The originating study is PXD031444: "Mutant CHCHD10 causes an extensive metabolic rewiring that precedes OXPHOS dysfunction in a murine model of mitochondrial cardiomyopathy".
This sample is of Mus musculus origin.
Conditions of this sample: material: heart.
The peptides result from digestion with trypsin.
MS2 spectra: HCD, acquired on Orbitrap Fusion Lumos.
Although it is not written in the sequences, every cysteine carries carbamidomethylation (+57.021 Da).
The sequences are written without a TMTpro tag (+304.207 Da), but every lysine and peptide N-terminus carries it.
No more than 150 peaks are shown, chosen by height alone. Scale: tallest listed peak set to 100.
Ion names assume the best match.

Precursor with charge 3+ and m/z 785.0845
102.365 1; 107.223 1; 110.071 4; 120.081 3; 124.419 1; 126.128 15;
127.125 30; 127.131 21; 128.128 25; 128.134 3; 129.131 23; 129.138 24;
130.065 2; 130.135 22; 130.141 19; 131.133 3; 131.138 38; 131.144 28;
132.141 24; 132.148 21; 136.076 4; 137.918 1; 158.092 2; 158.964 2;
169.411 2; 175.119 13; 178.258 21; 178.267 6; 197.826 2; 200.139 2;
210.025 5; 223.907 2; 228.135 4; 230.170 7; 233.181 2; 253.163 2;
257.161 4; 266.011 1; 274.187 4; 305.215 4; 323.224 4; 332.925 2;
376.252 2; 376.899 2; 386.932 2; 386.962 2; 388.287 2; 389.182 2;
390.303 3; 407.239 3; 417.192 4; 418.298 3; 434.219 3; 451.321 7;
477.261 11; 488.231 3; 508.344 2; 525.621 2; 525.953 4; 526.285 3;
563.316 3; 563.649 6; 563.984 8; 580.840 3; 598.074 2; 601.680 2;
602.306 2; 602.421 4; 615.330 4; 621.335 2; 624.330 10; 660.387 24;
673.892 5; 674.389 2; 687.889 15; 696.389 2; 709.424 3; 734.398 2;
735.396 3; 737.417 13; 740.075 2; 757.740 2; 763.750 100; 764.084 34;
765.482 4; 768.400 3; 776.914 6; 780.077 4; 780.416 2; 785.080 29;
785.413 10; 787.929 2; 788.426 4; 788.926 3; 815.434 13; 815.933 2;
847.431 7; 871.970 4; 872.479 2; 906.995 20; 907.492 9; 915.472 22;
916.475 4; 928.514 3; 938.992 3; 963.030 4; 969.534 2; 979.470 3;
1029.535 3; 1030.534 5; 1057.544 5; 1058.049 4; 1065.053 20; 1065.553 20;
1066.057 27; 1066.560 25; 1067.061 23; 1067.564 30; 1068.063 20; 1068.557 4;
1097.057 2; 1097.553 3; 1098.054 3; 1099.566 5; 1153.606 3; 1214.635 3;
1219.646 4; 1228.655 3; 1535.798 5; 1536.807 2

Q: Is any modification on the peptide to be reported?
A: Yes, as follows: oxidation on M12.

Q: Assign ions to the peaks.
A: 763.75 precursor-CH4SO+++, 131.14 reporter ion, 764.08 precursor-CH4SO+++ 13C, 127.13 reporter ion, 785.08 precursor+++, 131.14 reporter ion, 128.13 reporter ion, 132.14 reporter ion, 129.14 reporter ion, 660.39 y5, 129.13 reporter ion, 130.14 reporter ion, 915.47 y8-CH4SO, 127.13 reporter ion, 132.15 reporter ion, 907.00 y16-CH4SO++, 130.14 reporter ion, 126.13 reporter ion, 687.89 b10++, 175.12 y1, 737.42 b4, 477.26 b2, 785.41 precursor+++ 13C, 624.33 b3, 907.49 y16-CH4SO++ 13C, 847.43 b13++, 916.48 y8-CH4SO 13C, 274.19 y2, 417.19 y3-NH3, 257.16 y2-NH3, 305.22 tag ion, 128.13 reporter ion, 979.47 y8, 580.84 b8++, 434.22 y3, 938.99 y16++, 709.42 a4, 120.08 Imm-F, 131.13 reporter ion, 158.09 y1-NH3

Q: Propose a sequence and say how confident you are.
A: GDFIPGLRVDGM[Oxidation]DILCVR
ID confidence: 99%
Also possible: n/a

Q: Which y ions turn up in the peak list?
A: y1, y2, y3, y5, y8 and y16.

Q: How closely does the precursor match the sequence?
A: Using the theoretical m/z of 785.0824, one obtains an error of +2.6 ppm.